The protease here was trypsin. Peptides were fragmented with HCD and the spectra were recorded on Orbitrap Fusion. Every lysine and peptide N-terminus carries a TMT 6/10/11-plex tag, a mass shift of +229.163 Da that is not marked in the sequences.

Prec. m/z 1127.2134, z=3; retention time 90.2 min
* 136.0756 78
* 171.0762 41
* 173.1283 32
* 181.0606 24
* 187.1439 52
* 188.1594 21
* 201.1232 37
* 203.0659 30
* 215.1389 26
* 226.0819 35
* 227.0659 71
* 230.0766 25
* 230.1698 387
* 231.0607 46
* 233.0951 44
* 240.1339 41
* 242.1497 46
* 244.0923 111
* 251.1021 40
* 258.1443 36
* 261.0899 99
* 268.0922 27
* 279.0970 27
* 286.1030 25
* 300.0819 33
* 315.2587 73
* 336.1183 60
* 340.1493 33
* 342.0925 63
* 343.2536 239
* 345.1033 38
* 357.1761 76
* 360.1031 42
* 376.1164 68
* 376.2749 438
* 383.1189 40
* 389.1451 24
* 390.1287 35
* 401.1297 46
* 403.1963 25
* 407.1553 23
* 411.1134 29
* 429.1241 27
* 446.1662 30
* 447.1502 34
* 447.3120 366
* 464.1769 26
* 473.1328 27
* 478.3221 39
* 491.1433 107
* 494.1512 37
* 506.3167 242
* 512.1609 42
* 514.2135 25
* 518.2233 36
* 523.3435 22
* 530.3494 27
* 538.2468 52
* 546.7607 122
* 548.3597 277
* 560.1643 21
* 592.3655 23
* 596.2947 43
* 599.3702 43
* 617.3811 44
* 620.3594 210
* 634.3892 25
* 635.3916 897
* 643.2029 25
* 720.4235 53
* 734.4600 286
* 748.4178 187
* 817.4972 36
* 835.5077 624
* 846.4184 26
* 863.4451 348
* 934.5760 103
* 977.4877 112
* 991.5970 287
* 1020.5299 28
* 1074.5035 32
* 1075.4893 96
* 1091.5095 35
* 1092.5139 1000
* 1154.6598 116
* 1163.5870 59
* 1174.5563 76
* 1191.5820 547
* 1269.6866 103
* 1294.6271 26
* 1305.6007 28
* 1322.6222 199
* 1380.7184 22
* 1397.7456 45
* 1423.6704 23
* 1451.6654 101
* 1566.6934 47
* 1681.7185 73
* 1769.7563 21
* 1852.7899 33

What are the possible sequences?
- LYNQDNDVMEDDSTLQDYGVTVSTAK, probability 0.99

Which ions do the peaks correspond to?
136.08 (immonium Y); 173.13 (VT-28 internal); 187.14 (TL-28 internal); 201.12 (VT internal); 203.07 (DS internal); 215.14 (TL internal); 230.08 (DN internal); 230.17 (tag ion); 231.06 (DD internal); 233.10 (ME-28 internal); 240.13 (GVT-18 internal); 242.15 (LQ internal); 244.09 (QD internal); 251.10 (DY-28 internal); 258.14 (GVT internal); 261.09 (ME internal); 279.10 (DY internal); 315.26 (a1); 336.12 (DYG internal); 342.09 (EDD-18 internal); 343.25 (b1); 345.10 (DND internal); 357.18 (LQD internal); 360.10 (EDD internal); 376.12 (MED internal); 376.27 (y1); 407.16 (QDY internal); 447.31 (y2); 464.18 (QDYG internal); 478.32 (a2); 491.14 (MEDD internal); 506.32 (b2); 530.35 (y3-18); 548.36 (y3); 592.37 (a3); 617.38 (y4-18); 620.36 (b3); 635.39 (y4); 720.42 (a4); 734.46 (y5); 748.42 (b4); 817.50 (y6-18); 835.51 (y6); 846.42 (b5-17); 863.45 (b5); 934.58 (y7); 977.49 (b6); 991.60 (y8); 1074.50 (b7-18); 1075.49 (b7-17); 1092.51 (b7); 1154.66 (y9); 1163.59 (a8); 1174.56 (b8-17); 1191.58 (b8); 1269.69 (y10); 1294.63 (a9); 1305.60 (b9-17); 1322.62 (b9); 1380.72 (y11-17); 1397.75 (y11); 1423.67 (a10); 1451.67 (b10); 1566.69 (b11); 1681.72 (b12)

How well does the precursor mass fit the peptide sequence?
That is an error of +0.1 ppm, since the calculated m/z is 1127.2132.

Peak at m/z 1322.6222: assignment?
The signal at m/z 1322.6222 is annotated b9: the first 9 residues (LYNQDNDVM), charge 1+.